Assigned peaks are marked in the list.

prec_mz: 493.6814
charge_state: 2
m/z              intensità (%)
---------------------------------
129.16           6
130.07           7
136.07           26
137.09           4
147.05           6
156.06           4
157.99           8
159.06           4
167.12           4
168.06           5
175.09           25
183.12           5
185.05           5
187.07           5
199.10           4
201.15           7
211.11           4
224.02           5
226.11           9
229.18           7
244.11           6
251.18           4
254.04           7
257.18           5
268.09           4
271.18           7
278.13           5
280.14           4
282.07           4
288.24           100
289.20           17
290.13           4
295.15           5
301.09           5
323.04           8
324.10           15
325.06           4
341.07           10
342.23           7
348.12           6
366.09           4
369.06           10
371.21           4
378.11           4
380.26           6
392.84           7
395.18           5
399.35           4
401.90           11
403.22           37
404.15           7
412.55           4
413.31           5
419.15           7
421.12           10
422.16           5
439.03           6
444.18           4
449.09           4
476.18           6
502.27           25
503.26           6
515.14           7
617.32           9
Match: not identified

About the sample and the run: The sample was sourced from Mus musculus. The spectra were recorded on Orbitrap Fusion Lumos. Fragment masses are of low resolution, good to about 0.5 m/z.